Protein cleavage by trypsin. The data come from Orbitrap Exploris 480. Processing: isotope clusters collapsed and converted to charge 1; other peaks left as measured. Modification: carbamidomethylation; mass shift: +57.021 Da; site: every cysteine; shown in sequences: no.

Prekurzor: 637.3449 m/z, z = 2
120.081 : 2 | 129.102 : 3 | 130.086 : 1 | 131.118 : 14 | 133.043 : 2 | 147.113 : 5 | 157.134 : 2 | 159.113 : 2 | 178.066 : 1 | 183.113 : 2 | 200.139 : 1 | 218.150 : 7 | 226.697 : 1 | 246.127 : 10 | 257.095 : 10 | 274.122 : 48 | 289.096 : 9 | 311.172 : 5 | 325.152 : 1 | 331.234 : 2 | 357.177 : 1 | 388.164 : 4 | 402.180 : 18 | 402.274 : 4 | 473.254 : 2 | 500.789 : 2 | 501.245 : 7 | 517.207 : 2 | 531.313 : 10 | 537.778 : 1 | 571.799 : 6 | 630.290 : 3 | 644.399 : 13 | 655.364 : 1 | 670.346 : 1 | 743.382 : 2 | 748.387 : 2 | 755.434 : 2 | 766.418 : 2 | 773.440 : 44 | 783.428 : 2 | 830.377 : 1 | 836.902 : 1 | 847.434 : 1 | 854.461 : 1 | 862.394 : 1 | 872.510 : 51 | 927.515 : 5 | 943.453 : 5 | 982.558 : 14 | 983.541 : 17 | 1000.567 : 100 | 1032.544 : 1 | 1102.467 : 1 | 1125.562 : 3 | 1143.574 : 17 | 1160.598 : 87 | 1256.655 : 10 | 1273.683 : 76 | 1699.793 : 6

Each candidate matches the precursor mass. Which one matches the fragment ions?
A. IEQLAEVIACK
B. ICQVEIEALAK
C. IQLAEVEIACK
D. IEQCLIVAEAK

B: ICQVEIEALAK. b and y ion matches: 3 for A, 17 for B, 4 for C and 4 for D.

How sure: confident
Peak annotations: 1000.567 y9, 1160.598 y10, 1273.683 prec, 872.510 y8, 274.122 b2, 773.440 y7, 402.180 b3, 983.541 y9-17, 1143.574 y10-17, 982.558 y9-18, 644.399 y6, 246.127 a2, 531.313 y5, 289.096 int CQ, 501.245 b4, 218.150 y2, 571.799 y10-18^2+, 147.113 y1, 943.453 b8, 402.274 y4, 388.164 int CQV, 630.290 b5, 129.102 y1-18, 133.043 imm C(cam), 755.434 y7-18, 331.234 y3, 473.254 a4, 500.789 y9^2+, 517.207 int CQVE, 743.382 b6, 357.177 int QVE, 200.139 y2-18, 130.086 y1-17